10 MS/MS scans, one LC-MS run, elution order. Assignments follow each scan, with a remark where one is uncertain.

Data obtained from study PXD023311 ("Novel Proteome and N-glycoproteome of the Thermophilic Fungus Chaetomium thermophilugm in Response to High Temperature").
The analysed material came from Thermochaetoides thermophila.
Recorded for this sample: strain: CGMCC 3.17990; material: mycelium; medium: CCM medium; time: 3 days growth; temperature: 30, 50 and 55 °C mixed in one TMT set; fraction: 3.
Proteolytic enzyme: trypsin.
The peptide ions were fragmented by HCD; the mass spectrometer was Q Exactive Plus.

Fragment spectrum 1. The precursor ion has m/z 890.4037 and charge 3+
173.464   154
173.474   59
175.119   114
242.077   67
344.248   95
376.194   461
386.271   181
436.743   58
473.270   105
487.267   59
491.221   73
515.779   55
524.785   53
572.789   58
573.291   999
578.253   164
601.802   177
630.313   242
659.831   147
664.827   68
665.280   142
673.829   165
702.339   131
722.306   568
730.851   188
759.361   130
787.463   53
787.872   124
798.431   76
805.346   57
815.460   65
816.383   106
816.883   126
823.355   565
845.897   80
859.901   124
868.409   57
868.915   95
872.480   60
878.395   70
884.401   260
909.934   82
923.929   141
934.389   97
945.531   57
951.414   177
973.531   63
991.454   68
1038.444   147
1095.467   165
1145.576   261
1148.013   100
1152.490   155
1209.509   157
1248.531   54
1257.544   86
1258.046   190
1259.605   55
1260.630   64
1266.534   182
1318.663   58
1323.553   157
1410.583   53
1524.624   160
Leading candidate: [+229.1629]-RPSSSAGTGN[+0.9840]GGSGGGGGSQTGSSDSNR [secure, 99%]
Formula: C97[13C]4H166N37[15N]O47; Theoretical neutral mass: 2668.1872 Da; Bond coverage: 22 of 27; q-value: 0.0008; Protein: Peptidase A1 domain-containing protein (CTHT_0021410, G0S3I8); Observed mass: 2668.189 Da
Peak identities: y1+ +R = 175.12 | y3+ +SN = 376.19 | y4+ +D = 491.22 | y5+ +S = 578.25 | y6+ +S = 665.28 | y7+ +G = 722.31 | y8+ +T = 823.36 | y9+ +Q = 951.41 | y10+ +S = 1038.44 | y11+ +G = 1095.47 | y12+ +G = 1152.49 | y13+ +G = 1209.51 | y14+ +G = 1266.53 | y15+ +G = 1323.55 | y16+ +S = 1410.58 | y18+ +GG = 1524.62 | b1+ +[+229.1629]-R = 386.27 | b6+ = 815.46 | b7+ +G = 872.48 | b7++ = 436.74 | b8+ +T = 973.53 | b8++ = 487.27 | b9++ +G = 515.78 | b10+ +N[+0.9840] = 1145.58 | b10++ = 573.29 | b11++ +G = 601.80 | b12++ +G = 630.31 | b13++ +S = 673.83 | b14++ +G = 702.34 | b15++ +G = 730.85 | b16++ +G = 759.36 | b17++ +G = 787.87 | b18++ +G = 816.38 | b19++ +S = 859.90 | b20++ +Q = 923.93 | y8-H2O+ = 805.35 | y9-NH3+ = 934.39 | y14-H2O+ = 1248.53 | b6-NH3+ = 798.43 | b13-H2O++ = 664.83 | a6+ = 787.46 | a8+ = 945.53 | precursor-H2O+++ = 884.40 | b18++ 13C = 816.88

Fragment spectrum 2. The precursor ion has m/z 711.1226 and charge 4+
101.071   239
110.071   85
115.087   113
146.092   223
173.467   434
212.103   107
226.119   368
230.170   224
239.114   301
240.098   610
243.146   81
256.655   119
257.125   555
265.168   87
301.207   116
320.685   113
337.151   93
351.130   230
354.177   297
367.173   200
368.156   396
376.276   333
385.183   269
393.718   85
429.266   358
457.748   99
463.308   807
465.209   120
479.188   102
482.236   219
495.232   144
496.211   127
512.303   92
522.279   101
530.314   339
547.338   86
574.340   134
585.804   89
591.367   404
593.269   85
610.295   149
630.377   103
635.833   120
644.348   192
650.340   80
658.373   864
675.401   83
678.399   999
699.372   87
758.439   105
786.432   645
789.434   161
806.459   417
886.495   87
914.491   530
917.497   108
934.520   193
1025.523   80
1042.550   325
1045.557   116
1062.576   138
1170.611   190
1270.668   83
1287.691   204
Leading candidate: [+229.1629]-AQTQQQQQQQQPQQQQSQSK[+229.1629] [secure, 99%]
Formula: C110[13C]8H195N37[15N]2O42; Theoretical neutral mass: 2840.4531 Da; Bond coverage: 16 of 19; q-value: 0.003; Protein: Uncharacterized protein (CTHT_0035080, G0S6P1); Observed mass: 2840.461 Da
Peak identities: y1+ +K[+229.1629] = 376.28 | y2+ +S = 463.31 | y3+ +Q = 591.37 | y4+ +S = 678.40 | y5+ +Q = 806.46 | y6+ +Q = 934.52 | y7+ +Q = 1062.58 | y9+ +PQ = 1287.69 | y9++ = 644.35 | b1+ +[+229.1629]-A = 301.21 | b2+ +Q = 429.27 | b3+ +T = 530.31 | b4+ +Q = 658.37 | b5+ +Q = 786.43 | b6+ +Q = 914.49 | b7+ +Q = 1042.55 | b8+ +Q = 1170.61 | y3-NH3+ = 574.34 | y5-NH3+ = 789.43 | y6-NH3+ = 917.50 | y7-NH3+ = 1045.56 | y9-NH3+ = 1270.67 | y9-NH3++ = 635.83 | y10-H2O++ = 699.37 | b3-H2O+ = 512.30 | b7-NH3+ = 1025.52 | a4+ = 630.38 | a5+ = 758.44 | a6+ = 886.50 | internal QP = 226.12 | internal QQ = 257.13 | internal QQP = 354.18 | internal QQQ = 385.18 | internal QQQP = 482.24 | internal PQQQQ = 610.30 | Imm-Q = 101.07 | intact tag = 230.17

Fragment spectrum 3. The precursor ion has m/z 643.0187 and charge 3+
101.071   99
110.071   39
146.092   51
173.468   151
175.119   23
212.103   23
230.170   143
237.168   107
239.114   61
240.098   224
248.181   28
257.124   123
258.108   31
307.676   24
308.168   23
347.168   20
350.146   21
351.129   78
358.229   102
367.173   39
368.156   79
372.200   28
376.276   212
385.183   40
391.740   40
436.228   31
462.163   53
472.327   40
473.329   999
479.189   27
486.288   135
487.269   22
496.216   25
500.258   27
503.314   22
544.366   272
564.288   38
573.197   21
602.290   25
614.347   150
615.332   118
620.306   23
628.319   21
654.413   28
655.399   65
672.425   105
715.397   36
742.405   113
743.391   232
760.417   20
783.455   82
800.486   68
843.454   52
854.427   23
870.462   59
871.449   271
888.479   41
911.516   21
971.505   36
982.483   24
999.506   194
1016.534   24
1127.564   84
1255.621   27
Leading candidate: [+229.1629]-QQQ[+0.9840]QQQQQQAPK[+229.1629] [uncertain, 40%]; else [+229.1629]-QQQQ[+0.9840]QQQQQAPK[+229.1629] [uncertain, 40%]; else [+229.1629]-QQQQQ[+0.9840]QQQQAPK[+229.1629] [outside chance, 10%]; else [+229.1629]-QQ[+0.9840]QQQQQQQAPK[+229.1629] [outside chance, 5%]
These differ only in where the modification sits.
Observed mass: 1926.034 Da
Peak identities (best match): y1+ +K[+229.1629] = 376.28 | y2+ +P = 473.33 | y2++ = 237.17 | y3+ +A = 544.37 | y4+ +Q = 672.43 | y5+ +Q = 800.49 | b1+ +[+229.1629]-Q = 358.23 | b2+ +Q = 486.29 | b3+ +Q[+0.9840] = 615.33 | b4+ +Q = 743.39 | b5+ +Q = 871.45 | b6+ +Q = 999.51 | b7+ +Q = 1127.56 | b8+ +Q = 1255.62 | y4-H2O+ = 654.41 | y4-NH3+ = 655.40 | y5-NH3+ = 783.46 | y6-NH3+ = 911.52 | b5-NH3+ = 854.43 | b6-NH3+ = 982.48 | a4+ = 715.40 | a5+ = 843.45 | a6+ = 971.51 | internal QQ = 257.12 | internal QQ[+0.9840] = 258.11 | internal QQQ = 385.18 | Imm-Q = 101.07 | intact tag = 230.17

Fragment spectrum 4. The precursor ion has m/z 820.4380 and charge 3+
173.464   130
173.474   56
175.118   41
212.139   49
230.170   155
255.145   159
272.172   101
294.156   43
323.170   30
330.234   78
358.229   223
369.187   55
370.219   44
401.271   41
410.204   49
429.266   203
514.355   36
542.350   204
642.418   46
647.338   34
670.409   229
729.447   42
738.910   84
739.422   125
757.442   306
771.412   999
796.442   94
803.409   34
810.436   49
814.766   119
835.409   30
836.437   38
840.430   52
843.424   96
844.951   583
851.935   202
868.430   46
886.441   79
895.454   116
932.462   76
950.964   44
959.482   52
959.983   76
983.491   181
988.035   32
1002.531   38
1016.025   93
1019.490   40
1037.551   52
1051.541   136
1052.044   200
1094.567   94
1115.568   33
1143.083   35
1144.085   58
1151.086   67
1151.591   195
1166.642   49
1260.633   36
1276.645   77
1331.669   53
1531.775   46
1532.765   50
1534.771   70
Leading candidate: [+229.1629]-QALQSPPQSPGRPN[+0.9840]GSGLANPR [secure, 99%]
Formula: C101[13C]4H172N33[15N]O34; Theoretical neutral mass: 2458.2880 Da; Bond coverage: 13 of 21; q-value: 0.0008; Protein: non-specific serine/threonine protein kinase (CTHT_0045140, G0S9A6); Observed mass: 2458.292 Da
Peak identities: y1+ +R = 175.12 | y2+ +P = 272.17 | y8+ = 771.41 | y9+ +N[+0.9840] = 886.44 | y10+ +P = 983.49 | y13++ +PGR = 647.34 | y16++ +PQS = 803.41 | y17++ +P = 851.94 | y18++ +S = 895.45 | y19++ +Q = 959.48 | y20++ +L = 1016.03 | y21++ +A = 1051.54 | b1+ +[+229.1629]-Q = 358.23 | b2+ +A = 429.27 | b3+ +L = 542.35 | b4+ +Q = 670.41 | b5+ +S = 757.44 | b9+ = 1166.64 | b12++ +PGR = 738.91 | b14++ +PN[+0.9840] = 844.95 | b19++ = 1037.55 | b20++ +N = 1094.57 | y2-NH3+ = 255.15 | y3-NH3+ = 369.19 | y9-H2O+ = 868.43 | y13-NH3+ = 1276.65 | y17-NH3++ = 843.42 | y19-NH3++ = 950.96 | b14-NH3++ = 836.44 | a1+ = 330.23 | a2+ = 401.27 | a3+ = 514.36 | a4+ = 642.42 | a5+ = 729.45 | precursor-NH3+++ = 814.77 | internal PPQ = 323.17 | internal QSPP = 410.20 | intact tag = 230.17 | y19++ 13C = 959.98 | y21++ 13C = 1052.04

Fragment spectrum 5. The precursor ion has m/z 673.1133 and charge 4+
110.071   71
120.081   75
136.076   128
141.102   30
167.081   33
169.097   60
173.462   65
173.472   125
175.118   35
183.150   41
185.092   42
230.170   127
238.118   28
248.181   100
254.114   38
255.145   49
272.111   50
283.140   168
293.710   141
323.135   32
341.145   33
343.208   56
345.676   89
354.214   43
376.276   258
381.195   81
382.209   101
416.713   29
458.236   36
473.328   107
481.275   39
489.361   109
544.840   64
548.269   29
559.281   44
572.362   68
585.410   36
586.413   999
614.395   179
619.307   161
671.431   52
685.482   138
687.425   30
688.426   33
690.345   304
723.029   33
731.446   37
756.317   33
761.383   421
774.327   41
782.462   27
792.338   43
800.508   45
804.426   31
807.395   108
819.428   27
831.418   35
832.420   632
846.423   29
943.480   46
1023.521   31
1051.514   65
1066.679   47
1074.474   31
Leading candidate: [+229.1629]-C[+57.0215]ASAAAAPSSSSSSTAPANVVPIK[+229.1629] [probable, 90%]
Formula: C108[13C]8H195N29[15N]2O39S; Theoretical neutral mass: 2688.4158 Da; Bond coverage: 10 of 23; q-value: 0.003; Protein: Acetyl-CoA hydrolase (CTHT_0015140, G0S1X1); Observed mass: 2688.424 Da
Peak identities: y1+ +K[+229.1629] = 376.28 | y2+ +I = 489.36 | y3+ +P = 586.41 | y3++ = 293.71 | y4+ +V = 685.48 | y8+ = 1066.68 | b3+ +[+229.1629]-C[+57.0215]AS = 548.27 | b4+ +A = 619.31 | b5+ +A = 690.35 | b6+ +A = 761.38 | b7+ +A = 832.42 | a7+ = 804.43 | internal AP-CO = 141.10 | internal PS-H2O = 167.08 | internal AP = 169.10 | internal PS = 185.09 | internal PAN = 283.14 | internal PANV = 382.21 | internal PANVV = 481.28 | intact tag = 230.17

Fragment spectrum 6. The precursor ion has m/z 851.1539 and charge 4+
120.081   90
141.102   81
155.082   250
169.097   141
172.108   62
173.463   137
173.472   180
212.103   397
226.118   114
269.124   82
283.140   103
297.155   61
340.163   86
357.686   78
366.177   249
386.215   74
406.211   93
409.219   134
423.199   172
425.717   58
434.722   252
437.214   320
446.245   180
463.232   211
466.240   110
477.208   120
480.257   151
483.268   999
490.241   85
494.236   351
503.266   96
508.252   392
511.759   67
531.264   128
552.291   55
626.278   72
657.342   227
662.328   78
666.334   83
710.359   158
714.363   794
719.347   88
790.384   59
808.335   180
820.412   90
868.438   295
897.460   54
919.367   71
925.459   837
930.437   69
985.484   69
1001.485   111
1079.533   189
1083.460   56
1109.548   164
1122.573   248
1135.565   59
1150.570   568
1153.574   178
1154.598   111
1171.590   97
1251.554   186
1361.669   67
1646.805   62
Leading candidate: [+229.1629]-TDGPGGPGGPGAPGGPGAAPGGPNAPAFQGTS[+79.9663]PPGGR [probable, 90%]
Formula: C140[13C]4H219N43[15N]O50P; Theoretical neutral mass: 3400.5789 Da; Bond coverage: 14 of 36; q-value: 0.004; Protein: LisH domain-containing protein (CTHT_0047260, G0S9V0); Observed mass: 3400.586 Da
Peak identities: y4+ = 386.22 | y5+ +P = 483.27 | y8+ +GTS[+79.9663] = 808.34 | y10+ +FQ = 1083.46 | y12+ +PA = 1251.55 | y12++ = 626.28 | b2+ +[+229.1629]-TD = 446.25 | b3+ +G = 503.27 | b5+ +PG = 657.34 | b6+ +G = 714.36 | b8+ +PG = 868.44 | b9+ +G = 925.46 | b11+ +PG = 1079.53 | b12+ +A = 1150.57 | b15+ +PGG = 1361.67 | y5-NH3+ = 466.24 | y6-H3PO4+ = 552.29 | y8-H3PO4+ = 710.36 | y9-NH3+ = 919.37 | y10-H3PO4+ = 985.48 | y12-H3PO4+ = 1153.57 | y18-H3PO4+ = 1646.81 | a9+ = 897.46 | a12+ = 1122.57 | internal AP-CO = 141.10 | internal GP = 155.08 | internal AP = 169.10 | internal PN = 212.10 | internal PGA = 226.12 | internal GPN = 269.12 | internal PNA = 283.14 | internal PGAA = 297.16 | internal GPNA = 340.16 | internal PGGPG = 366.18 | internal PGGPN = 423.20 | internal PGGPGA = 437.21 | internal PGGPNA = 494.24 | Imm-F = 120.08

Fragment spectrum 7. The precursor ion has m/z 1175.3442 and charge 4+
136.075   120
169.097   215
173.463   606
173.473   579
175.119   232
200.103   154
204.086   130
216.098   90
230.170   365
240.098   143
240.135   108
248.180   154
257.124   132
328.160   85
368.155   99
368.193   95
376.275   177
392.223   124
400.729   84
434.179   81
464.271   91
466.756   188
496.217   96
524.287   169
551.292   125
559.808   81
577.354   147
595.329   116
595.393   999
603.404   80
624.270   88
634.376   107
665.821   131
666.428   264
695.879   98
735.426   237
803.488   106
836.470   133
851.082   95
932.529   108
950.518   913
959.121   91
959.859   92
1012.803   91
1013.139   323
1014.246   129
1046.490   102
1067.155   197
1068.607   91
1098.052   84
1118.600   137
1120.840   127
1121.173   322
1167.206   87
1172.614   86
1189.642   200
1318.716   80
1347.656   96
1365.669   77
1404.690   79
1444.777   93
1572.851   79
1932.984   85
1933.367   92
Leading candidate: [+229.1629]-SFLGTTNPAAQAQAQQQQQQQQQQQQQQQQQQ[+0.9840]HAPPILR at M+2 [favoured, 70%]
Observed mass: 4697.348 Da (M+2 peak)
Peak identities: y1+ +R = 175.12 | y5+ = 595.39 | y6+ +A = 666.43 | y7+ +H = 803.49 | y8+ +Q[+0.9840] = 932.53 | y12+ = 1444.78 | b2+ +[+229.1629]-SF = 464.27 | b3+ +L = 577.35 | b4+ +G = 634.38 | b5+ +T = 735.43 | b6+ +T = 836.47 | b7+ +N = 950.52 | b9+ +PA = 1118.60 | b10+ +A = 1189.64 | b10-NH3+ = 1172.61 | internal PAA = 240.14 | internal QAQ = 328.16 | internal PAAQ = 368.19 | intact tag = 230.17

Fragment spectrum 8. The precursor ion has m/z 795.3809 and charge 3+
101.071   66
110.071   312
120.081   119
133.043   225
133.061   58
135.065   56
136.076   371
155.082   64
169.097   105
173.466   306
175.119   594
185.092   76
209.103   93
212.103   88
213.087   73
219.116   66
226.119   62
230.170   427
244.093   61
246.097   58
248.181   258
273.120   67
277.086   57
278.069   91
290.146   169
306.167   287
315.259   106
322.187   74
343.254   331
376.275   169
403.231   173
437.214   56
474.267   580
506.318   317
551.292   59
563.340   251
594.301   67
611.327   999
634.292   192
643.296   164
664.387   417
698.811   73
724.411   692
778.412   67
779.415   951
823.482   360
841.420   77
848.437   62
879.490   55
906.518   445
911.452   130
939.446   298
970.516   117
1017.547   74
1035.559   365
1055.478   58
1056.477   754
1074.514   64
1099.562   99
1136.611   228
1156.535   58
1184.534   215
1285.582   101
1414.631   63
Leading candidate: [+229.1629]-LYGTDC[+57.0215]N[+0.9840]QTEM[+15.9949]VIHAIDR at M+2 [uncertain, 45%]; else [+229.1629]-LYGTDC[+57.0215]NQTEM[+15.9949]VIHAIDR at M+3 [outside chance, 20%]; else [+229.1629]-LYGTDC[+57.0215]NQ[+0.9840]TEM[+15.9949]VIHAIDR at M+2 [outside chance, 20%]
The 1 Da shift has two readings: isotope or deamidation.
Protein: glucan endo-1,3-beta-D-glucosidase (CTHT_0003990, G0RZS2); Observed mass: 2383.121 Da (M+2 peak)
Peak identities (best match): y1+ +R = 175.12 | y2+ +D = 290.15 | y3+ +I = 403.23 | y4+ +A = 474.27 | y5+ +H = 611.33 | y5++ = 306.17 | y6+ +I = 724.41 | y7+ +V = 823.48 | y8+ +M[+15.9949] = 970.52 | y9+ +E = 1099.56 | b1+ +[+229.1629]-L = 343.25 | b2+ +Y = 506.32 | b3+ +G = 563.34 | b4+ +T = 664.39 | b5+ +D = 779.42 | b6+ +C[+57.0215] = 939.45 | y2-NH3+ = 273.12 | y5-NH3+ = 594.30 | y8-CH4SO+ = 906.52 | y9-CH4SO+ = 1035.56 | y10-CH4SO+ = 1136.61 | a1+ = 315.26 | a6+ = 911.45 | internal HA = 209.10 | internal N[+0.9840]Q = 244.09 | internal EM[+15.9949] = 277.09 | internal IHA = 322.19 | internal HAID = 437.21 | Imm-Q = 101.07 | Imm-H = 110.07 | Imm-C(cam) = 133.04 | Imm-Y = 136.08 | intact tag = 230.17

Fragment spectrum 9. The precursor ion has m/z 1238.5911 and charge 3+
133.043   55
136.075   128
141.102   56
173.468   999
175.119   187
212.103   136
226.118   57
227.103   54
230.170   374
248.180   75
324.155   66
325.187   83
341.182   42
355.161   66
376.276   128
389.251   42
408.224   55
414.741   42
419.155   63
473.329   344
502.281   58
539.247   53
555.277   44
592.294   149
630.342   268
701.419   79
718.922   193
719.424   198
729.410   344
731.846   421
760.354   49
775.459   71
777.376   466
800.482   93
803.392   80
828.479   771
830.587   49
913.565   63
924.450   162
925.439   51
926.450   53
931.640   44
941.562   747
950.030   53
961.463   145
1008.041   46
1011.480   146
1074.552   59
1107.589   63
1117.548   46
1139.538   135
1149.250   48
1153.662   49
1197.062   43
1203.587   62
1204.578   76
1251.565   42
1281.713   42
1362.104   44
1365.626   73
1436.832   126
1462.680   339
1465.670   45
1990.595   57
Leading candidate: [+229.1629]-GNTQVVLPN[+0.9840]LTESYSSSQDPPEQSFPMC[+57.0215]TIR at M+1 [favoured, 70%]; else [+229.1629]-GNTQVVLPN[+0.9840]LTESYSSSQ[+0.9840]DPPEQSFPMC[+57.0215]TIR [outside chance, 15%]
The 1 Da shift has two readings: isotope or deamidation.
Protein: peptidylprolyl isomerase (CTHT_0030680, G0S447); Observed mass: 3712.751 Da (M+1 peak)
Peak identities (best match): y1+ +R = 175.12 | y3+ +TI = 389.25 | y6+ +PMC[+57.0215] = 777.38 | y7+ +F = 924.45 | y8+ +S = 1011.48 | y9+ +Q = 1139.54 | y11+ +PE = 1365.63 | y12+ +P = 1462.68 | y12++ = 731.85 | b3+ +[+229.1629]-GNT = 502.28 | b4+ +Q = 630.34 | b5+ +V = 729.41 | b6+ +V = 828.48 | b7+ +L = 941.56 | y6-NH3+ = 760.35 | a5+ = 701.42 | a6+ = 800.48 | a7+ = 913.57 | internal PE = 227.10 | internal PPE = 324.16 | internal PEQ = 355.16 | internal PPEQS = 539.25 | Imm-C(cam) = 133.04 | Imm-Y = 136.08 | intact tag = 230.17

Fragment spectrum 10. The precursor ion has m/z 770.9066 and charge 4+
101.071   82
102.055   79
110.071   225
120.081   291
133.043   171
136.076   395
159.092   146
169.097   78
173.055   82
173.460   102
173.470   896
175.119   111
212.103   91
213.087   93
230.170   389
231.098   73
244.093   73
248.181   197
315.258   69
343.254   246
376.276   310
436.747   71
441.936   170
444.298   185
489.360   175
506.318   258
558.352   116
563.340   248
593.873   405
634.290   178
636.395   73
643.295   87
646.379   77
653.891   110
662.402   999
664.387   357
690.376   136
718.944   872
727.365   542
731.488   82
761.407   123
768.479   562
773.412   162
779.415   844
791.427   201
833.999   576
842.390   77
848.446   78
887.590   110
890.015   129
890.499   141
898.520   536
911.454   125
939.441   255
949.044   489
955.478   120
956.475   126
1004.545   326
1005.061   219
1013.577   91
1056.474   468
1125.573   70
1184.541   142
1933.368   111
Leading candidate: [+229.1629]-LYGTDC[+57.0215]NQTEMVIHAIDRLELK[+229.1629] at M+3 [outside chance, 35%]; else [+229.1629]-LYGTDC[+57.0215]N[+0.9840]QTEMVIHAIDRLELK[+229.1629] at M+2 [outside chance, 30%]; else [+229.1629]-LYGTDC[+57.0215]NQ[+0.9840]TEMVIHAIDRLELK[+229.1629] at M+2 [outside chance, 30%]
The 1 Da shift has two readings: isotope or deamidation.
Protein: glucan endo-1,3-beta-D-glucosidase (CTHT_0003990, G0RZS2); Observed mass: 3079.597 Da (M+3 peak)
Peak identities (best match): y1+ +K[+229.1629] = 376.28 | y2+ +L = 489.36 | y4+ +LE = 731.49 | y5+ +R = 887.59 | y5++ = 444.30 | y7++ +ID = 558.35 | y8++ +A = 593.87 | y9++ +H = 662.40 | y9+++ = 441.94 | y10++ +I = 718.94 | y11++ +V = 768.48 | y12++ +M = 834.00 | y13++ +E = 898.52 | y14++ +T = 949.04 | b1+ +[+229.1629]-L = 343.25 | b2+ +Y = 506.32 | b3+ +G = 563.34 | b4+ +T = 664.39 | b5+ +D = 779.42 | b6+ +C[+57.0215] = 939.44 | y9-NH3++ = 653.89 | y13-NH3++ = 890.02 | b4-H2O+ = 646.38 | b5-H2O+ = 761.41 | a1+ = 315.26 | a4+ = 636.40 | a6+ = 911.45 | internal TE-H2O = 213.09 | internal TE = 231.10 | Imm-Q = 101.07 | Imm-E = 102.06 | Imm-H = 110.07 | Imm-C(cam) = 133.04 | Imm-Y = 136.08 | intact tag = 230.17